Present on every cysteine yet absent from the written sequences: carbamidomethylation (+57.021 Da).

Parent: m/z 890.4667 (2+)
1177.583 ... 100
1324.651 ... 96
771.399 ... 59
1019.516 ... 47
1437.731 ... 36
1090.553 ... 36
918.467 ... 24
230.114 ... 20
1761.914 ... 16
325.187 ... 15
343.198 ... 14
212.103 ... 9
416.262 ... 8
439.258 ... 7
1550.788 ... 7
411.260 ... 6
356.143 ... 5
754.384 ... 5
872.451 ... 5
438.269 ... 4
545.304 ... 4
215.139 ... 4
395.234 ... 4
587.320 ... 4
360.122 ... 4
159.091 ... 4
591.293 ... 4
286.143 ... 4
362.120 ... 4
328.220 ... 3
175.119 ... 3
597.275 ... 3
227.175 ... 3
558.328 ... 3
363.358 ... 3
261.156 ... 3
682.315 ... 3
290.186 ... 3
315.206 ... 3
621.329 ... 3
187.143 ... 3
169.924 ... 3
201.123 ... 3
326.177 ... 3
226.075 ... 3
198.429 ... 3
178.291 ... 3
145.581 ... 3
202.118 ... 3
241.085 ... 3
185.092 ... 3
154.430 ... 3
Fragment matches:
- 1177.583: y10
- 1324.651: y11
- 771.399: y6
- 1019.516: y8
- 1437.731: y12
- 1090.553: y9
- 918.467: y7
- 230.114: b2
- 325.187: b3-H2O
- 343.198: b3
- 212.103: b2-H2O
- 416.262: y3
- 439.258: b4-NH3
- 356.143: int PEE
- 438.269: b4-H2O
- 545.304: y4
- 215.139: int TL
- 175.119: y1
- 227.175: int LL
- 315.206: a3
- 187.143: int TL-CO
- 202.118: a2
First choice: QTLLFSATFPEEIQR
How sure: 99%
Formula: C81H126N20O25; Calculated monoisotopic mass: 1778.9203 Da; Precursor mass error: -0.8 ppm; Intensity explained: 81%; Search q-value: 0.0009; Protein's organism: Mus musculus

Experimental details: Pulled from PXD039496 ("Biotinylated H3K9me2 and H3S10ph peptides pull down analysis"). The sample analysed here came from Mus musculus. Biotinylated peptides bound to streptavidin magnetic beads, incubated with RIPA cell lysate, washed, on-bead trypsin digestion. The sample: strain: EGFP-SSC cell line; material: spermatogonial stem cell lysate; treatment: H3S10ph peptide bait; time: 48 h differentiation co-culture; extract: biotin-streptavidin peptide pull-down, on-bead digest. Cleaved with trypsin. The peptides were measured on Orbitrap Fusion Lumos. These are deconvoluted peaks, so an ion of higher charge, the precursor included, can appear at its 1+ m/z.